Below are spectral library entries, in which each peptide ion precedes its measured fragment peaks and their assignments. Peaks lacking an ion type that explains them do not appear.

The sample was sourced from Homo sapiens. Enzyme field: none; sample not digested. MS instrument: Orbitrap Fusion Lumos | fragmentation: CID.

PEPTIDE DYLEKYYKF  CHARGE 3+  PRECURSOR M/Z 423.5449
136.076=17 immonium Y
166.086=15 y1
251.102=389 a2
279.097=125 b2
310.657=19 y4²⁺
374.171=27 b3-H2O
374.704=26 y5²⁺
392.182=22 b3
430.221=53 y6-H2O²⁺
439.226=159 y6²⁺
457.243=40 y3
495.768=999 y7²⁺
577.300=17 y8²⁺
620.307=27 y4
Confidence: 99%

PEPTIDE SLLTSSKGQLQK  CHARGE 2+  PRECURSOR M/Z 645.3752
258.144=63 y2-NH3
275.171=76 y2
438.249=71 y8²⁺
488.774=397 y9²⁺
536.310=130 y10-H2O²⁺
545.316=956 y10²⁺
573.334=639 y5
701.429=132 y6
788.463=388 y7
875.492=816 y8
902.491=200 b9
976.540=999 y9
1015.572=101 b10
1089.624=306 y10
1143.636=319 b11
Confidence: 99%

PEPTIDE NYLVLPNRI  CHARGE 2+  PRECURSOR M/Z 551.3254
250.118=143 a2
278.113=180 b2
363.202=35 a3
391.197=563 b3
462.270=18 a4
473.238=53 b4-NH3
477.262=42 b8-NH3²⁺
485.777=186 b8²⁺
490.265=686 b4
499.298=886 y4
575.352=48 a5
586.324=136 b5-NH3
603.350=491 b5
612.382=999 y5
711.451=646 y6
824.534=481 y7
Confidence: 99%

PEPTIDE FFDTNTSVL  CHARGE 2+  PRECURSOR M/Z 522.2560
231.170=68 y2
318.202=87 y3
410.170=68 b3
419.253=95 y4
625.259=127 b5
726.308=167 b6
795.327=104 b7-H2O
813.341=108 b7
894.398=281 b8-H2O
895.392=373 b8-NH3
912.410=999 b8
Confidence: 99%

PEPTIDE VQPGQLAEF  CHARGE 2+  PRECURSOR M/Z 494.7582
166.086=209 y1
201.087=41 internal AE
228.133=37 b2
277.118=381 y2-H2O
295.129=208 y2
314.171=37 internal LAE
366.165=246 y3
479.249=719 y4
510.266=812 b5
623.351=433 b6
694.388=551 b7
761.383=105 y7
806.409=106 b8-NH3
823.430=999 b8
Confidence: 99%